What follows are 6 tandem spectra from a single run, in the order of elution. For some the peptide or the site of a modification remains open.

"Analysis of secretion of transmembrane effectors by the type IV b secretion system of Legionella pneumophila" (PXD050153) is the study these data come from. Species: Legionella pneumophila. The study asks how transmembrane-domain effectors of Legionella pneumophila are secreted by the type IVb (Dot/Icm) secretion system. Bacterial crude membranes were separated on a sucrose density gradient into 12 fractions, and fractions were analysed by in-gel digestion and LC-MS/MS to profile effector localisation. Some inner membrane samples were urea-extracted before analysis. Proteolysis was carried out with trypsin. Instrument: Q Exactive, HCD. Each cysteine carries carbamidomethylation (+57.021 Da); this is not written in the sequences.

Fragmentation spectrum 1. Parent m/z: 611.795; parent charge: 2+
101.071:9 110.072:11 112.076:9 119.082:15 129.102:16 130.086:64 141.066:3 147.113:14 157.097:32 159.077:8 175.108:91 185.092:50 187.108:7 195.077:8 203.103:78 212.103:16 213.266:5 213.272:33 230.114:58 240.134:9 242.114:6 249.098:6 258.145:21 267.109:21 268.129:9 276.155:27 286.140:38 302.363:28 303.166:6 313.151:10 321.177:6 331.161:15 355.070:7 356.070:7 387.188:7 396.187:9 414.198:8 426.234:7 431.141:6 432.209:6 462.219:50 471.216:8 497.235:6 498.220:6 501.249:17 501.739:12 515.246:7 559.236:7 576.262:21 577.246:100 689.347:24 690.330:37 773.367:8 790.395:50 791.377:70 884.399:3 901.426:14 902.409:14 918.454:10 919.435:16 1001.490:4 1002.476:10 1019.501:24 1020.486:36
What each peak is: y1 (147.113) | y2 (276.155) | y4 (462.219) | y5 (577.246) | y6 (690.330) | y7 (791.377) | y8 (919.435) | y9 (1020.486) | b2 (203.103) | b4 (432.209) | y1-H2O (129.102) | y1-NH3 (130.086) | y2-H2O (258.145) | y3-H2O (387.188) | y5-H2O (559.236) | y7-H2O (773.367) | y8-H2O (901.426) | y8-NH3 (902.409) | y9-H2O (1002.476) | y9-H2O²⁺ (501.739) | b2-H2O (185.092) | b3-H2O (286.140) | b4-H2O (414.198) | b5-H2O (515.246) | a2 (175.108) | int TQ-H2O (212.103) | int TQ (230.114) | int TTQ-H2O (313.151) | int TTQ (331.161) | int N[+0.9840]GEE (431.141) | imm. Q (101.071)
Proposed sequence: TTTQTIN[+0.9840]GEEK - 0.95
Chemical formula: C49H83N13O23
Monoisotopic mass: 1221.5725 Da
Backbone bonds with an ion: 8 of 10
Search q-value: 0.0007
Protein: Protein translocase subunit SecD (secD, A0A128WSD9)
Order taken from the database: G8-E9

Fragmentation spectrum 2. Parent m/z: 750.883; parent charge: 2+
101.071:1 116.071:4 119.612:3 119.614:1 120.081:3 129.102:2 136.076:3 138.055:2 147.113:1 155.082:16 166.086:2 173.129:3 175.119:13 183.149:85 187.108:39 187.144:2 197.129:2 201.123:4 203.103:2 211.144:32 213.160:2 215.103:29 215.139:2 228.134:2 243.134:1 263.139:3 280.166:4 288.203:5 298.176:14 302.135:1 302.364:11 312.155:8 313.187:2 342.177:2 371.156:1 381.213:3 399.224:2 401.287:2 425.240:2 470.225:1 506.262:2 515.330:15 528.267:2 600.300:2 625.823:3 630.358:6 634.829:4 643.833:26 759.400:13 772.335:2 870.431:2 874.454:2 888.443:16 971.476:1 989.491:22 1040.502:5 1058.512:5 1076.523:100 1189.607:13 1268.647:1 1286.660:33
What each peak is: y1 (175.119) | y2 (288.203) | y3 (401.287) | y4 (515.330) | y5 (630.358) | y6 (759.400) | y7 (888.443) | y8 (989.491) | y9 (1076.523) | y10 (1189.607) | y11 (1286.660) | y11²⁺ (643.833) | b2 (215.103) | b3 (312.155) | b4 (425.240) | y7-H2O (870.431) | y8-H2O (971.476) | y9-H2O (1058.512) | y11-H2O (1268.647) | y11-H2O²⁺ (634.829) | a2 (187.108) | int IS-CO (173.129) | int PI-CO (183.149) | int IS (201.123) | int PI (211.144) | int NL (228.134) | int PIS-H2O (280.166) | int PIS (298.176) | int PIST (399.224) | int PISTE (528.267)
Proposed sequence: AE[+14.0157]PISTEEDNLIR - 0.90
Chemical formula: C63H105N17O25
Monoisotopic mass: 1499.7468 Da
Backbone bonds with an ion: 11 of 12
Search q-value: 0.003
Order taken from the database: A1-E2

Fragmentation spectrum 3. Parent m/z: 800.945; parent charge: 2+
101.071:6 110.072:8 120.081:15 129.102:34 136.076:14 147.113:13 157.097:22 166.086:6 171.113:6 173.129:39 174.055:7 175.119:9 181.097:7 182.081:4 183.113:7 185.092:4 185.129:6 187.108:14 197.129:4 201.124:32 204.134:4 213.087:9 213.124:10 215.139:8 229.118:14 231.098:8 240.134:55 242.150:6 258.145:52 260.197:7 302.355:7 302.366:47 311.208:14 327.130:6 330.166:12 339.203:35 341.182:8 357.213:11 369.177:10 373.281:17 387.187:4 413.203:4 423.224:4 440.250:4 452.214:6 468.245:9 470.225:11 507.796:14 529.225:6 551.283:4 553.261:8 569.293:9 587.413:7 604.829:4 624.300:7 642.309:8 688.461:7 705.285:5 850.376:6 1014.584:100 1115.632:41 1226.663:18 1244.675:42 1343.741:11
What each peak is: y1 (147.113) | y2 (260.197) | y3 (373.281) | y5 (587.413) | y6 (688.461) | y9 (1014.584) | y9²⁺ (507.796) | y10 (1115.632) | y11 (1244.675) | y12 (1343.741) | b2 (157.097) | b3 (258.145) | b4 (357.213) | y11-H2O (1226.663) | b3-H2O (240.134) | b4-H2O (339.203) | b5-H2O (468.245) | b6-H2O (569.293) | a2 (129.102) | int VT-CO (173.129) | int VT-H2O (183.113) | int TI-H2O (197.129) | int VT (201.124) | int ET-H2O (213.087) | int TI (215.139) | int VE (229.118) | int ET (231.098) | int PNN[+0.9840] (327.130) | int TVE (330.166) | int PNN[+0.9840]TT (529.225) | int PNN[+0.9840]TTI (642.309)
Proposed sequence: GVTVETPNN[+0.9840]TTILLK - 0.50; else GVTVETPN[+0.9840]NTTILLK - 0.45
Protein: Large ribosomal subunit protein uL6 (rplF, Q5ZYM8)

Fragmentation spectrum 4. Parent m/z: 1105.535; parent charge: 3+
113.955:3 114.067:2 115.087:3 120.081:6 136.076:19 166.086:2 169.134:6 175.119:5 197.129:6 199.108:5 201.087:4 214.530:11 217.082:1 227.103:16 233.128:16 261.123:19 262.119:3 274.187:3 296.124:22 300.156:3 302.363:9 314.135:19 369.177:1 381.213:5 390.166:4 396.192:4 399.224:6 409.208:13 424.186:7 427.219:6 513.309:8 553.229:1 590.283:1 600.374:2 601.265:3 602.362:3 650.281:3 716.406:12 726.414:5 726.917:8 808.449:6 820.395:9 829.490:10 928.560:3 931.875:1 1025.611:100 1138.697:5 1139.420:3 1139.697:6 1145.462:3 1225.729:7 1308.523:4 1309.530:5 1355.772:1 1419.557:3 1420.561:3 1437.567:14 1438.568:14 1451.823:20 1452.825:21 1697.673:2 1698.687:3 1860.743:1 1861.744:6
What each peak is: y1 (175.119) | y2 (274.187) | y5 (602.362) | y6 (716.406) | y7 (829.490) | y8 (928.560) | y9 (1025.611) | y9²⁺ (513.309) | y10 (1138.697) | y11 (1225.729) | y13 (1451.823) | y13²⁺ (726.414) | b2 (201.087) | b3 (300.156) | b10 (1145.462) | b11 (1308.523) | b12 (1437.567) | b14 (1697.673) | b15 (1860.743) | b4-H2O (369.177) | b6-H2O (601.265) | b12-H2O (1419.557) | int PV-CO (169.134) | int PV (197.129) | int EP-CO (199.108) | int ES (217.082) | int EP (227.103) | int PY-CO (233.128) | int PY (261.123) | int PES-H2O (296.124) | int PES (314.135) | int YEP (390.166) | int PYY (424.186) | int PESL (427.219) | int YEPY (553.229) | int PYYPE (650.281) | imm. Y (136.076) | y13²⁺ M+1 (726.917) | y10 M+1 (1139.697) | b11 M+1 (1309.530) | b12-H2O M+1 (1420.561) | b12 M+1 (1438.568) | y13 M+1 (1452.825) | b14 M+1 (1698.687) | b15 M+1 (1861.744)
Proposed sequence: EAVSMTMEHEYEPYYPESLPVINQSLVR selected as M+3 - 0.99
Chemical formula: C147H223N35O48S2
Monoisotopic mass: 3310.5526 Da
Backbone bonds with an ion: 16 of 27
Order taken from the database: E1-A2, S4-E10, P13-Y14, P16-E17, Q24-L26

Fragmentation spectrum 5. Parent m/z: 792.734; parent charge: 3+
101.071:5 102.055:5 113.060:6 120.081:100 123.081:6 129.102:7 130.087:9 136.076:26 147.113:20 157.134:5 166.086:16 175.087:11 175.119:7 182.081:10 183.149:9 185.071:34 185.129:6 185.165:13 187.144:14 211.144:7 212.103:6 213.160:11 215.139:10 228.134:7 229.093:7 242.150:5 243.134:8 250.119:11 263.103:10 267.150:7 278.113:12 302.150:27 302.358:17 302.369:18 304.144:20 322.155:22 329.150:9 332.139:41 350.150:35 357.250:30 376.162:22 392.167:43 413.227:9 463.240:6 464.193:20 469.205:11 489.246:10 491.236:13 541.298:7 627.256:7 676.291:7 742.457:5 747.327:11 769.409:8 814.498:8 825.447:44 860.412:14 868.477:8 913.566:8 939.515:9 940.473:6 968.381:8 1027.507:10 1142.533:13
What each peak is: y1 (147.113) | y3 (357.250) | y7 (825.447) | y7²⁺ (413.227) | y8 (940.473) | y9 (1027.507) | y10 (1142.533) | b2 (213.160) | b5 (541.298) | b7 (769.409) | b8 (868.477) | b9 (939.515) | y1-H2O (129.102) | y1-NH3 (130.087) | a2 (185.165) | int PNEQ (469.205) | imm. Q (101.071) | imm. E (102.055) | imm. F (120.081)
Proposed sequence: VLAEQIDVAFFDSDPNEQPIK selected as M+1 - 0.99
Chemical formula: C107H163N25O36
Monoisotopic mass: 2374.1693 Da
Backbone bonds with an ion: 11 of 20
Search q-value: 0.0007
Protein: Signal recognition particle protein (ffh, A0AAP3HFS4)
Order taken from the database: V1-L2, A3-Q5, I6-D7, P15-Q18, P19-I20

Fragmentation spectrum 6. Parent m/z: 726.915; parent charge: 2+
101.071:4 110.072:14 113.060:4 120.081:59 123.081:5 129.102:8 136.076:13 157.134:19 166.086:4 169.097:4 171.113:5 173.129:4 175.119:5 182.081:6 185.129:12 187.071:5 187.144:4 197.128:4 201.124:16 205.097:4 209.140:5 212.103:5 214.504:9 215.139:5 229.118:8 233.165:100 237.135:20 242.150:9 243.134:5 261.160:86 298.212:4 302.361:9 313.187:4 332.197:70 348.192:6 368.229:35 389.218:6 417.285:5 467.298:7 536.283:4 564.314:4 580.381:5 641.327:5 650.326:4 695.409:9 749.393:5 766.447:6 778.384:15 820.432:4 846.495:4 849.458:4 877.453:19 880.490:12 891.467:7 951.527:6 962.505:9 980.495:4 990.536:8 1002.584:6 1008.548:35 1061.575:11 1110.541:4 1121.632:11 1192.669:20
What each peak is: y3 (368.229) | y4 (467.298) | y5 (580.381) | y6 (695.409) | y7 (766.447) | y8 (880.490) | y9 (951.527) | y10 (1008.548) | y11 (1121.632) | y12 (1192.669) | b2 (261.160) | b3 (332.197) | y10-H2O (990.536) | a2 (233.165) | int IA-CO (157.134) | int LG (171.113) | int IA (185.129) | int AD (187.071) | int DL-CO (201.124) | int VH-CO (209.140) | int DL (229.118) | int VH (237.135) | int ALG (242.150) | int IAL (298.212) | int ALGA (313.187) | imm. H (110.072) | imm. F (120.081)
Proposed sequence: FIALGANADLVHVL - 0.99
Chemical formula: C68H109N17O18
Monoisotopic mass: 1451.8136 Da
Backbone bonds with an ion: 10 of 13
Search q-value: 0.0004
Order taken from the database: F1-I2, H12-L14